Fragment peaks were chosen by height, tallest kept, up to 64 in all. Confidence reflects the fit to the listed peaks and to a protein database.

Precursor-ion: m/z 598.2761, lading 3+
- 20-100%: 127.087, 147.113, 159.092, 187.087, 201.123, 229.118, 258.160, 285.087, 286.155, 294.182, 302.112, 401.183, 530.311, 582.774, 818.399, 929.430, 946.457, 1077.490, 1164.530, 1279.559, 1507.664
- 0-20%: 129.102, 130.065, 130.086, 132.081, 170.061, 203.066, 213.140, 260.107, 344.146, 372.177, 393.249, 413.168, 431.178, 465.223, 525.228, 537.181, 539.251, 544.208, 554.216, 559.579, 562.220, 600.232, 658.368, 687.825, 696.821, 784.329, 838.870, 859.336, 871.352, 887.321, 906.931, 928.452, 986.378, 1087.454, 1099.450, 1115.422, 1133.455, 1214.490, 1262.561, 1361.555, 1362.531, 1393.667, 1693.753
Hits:
- VWDLDSMQC[Carbamidomethyl]QHVFK (almost certain)
Monoisotopic mass: 1791.8073 Da | Matched intensity: 75%
Assigned peaks:
y1+	147.11
y2+	294.18
y3+	393.25
y4+	530.31
y5+	658.37
y6+	818.40
y7+	946.46
y8+	1077.49
y8++	539.25
y9+	1164.53
y9++	582.77
y10+	1279.56
y11++	696.82
y12+	1507.66
y13+	1693.75
b2+	286.16
b3+	401.18
y1-H2O+	129.10
y1-NH3+	130.09
y7-NH3+	929.43
y7-NH3++	465.22
y11-H2O++	687.83
y13-NH3++	838.87
a2+	258.16
internal-DL-CO	201.12
internal-DS	203.07
internal-DL	229.12
internal-MQ	260.11
internal-WD	302.11
internal-DLD	344.15
internal-DLDS	431.18
internal-C[Carbamidomethyl]QHV	525.23
internal-QC[Carbamidomethyl]QH	554.22
immonium W	159.09

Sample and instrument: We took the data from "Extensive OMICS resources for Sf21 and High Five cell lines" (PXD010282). The study covers Spodoptera frugiperda and Trichoplusia ni. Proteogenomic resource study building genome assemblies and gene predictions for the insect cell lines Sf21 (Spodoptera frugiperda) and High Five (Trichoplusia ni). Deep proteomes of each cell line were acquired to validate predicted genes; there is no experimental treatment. Sample details: strain: High Five; material: cells; extract: tryptic peptides, high pH reversed-phase prefractionated; method: MaxQuant Andromeda peak list, HCD FTMS. The proteins were cleaved with trypsin. Fragment peaks have been charge-reduced to 1+ wherever their charge could be determined.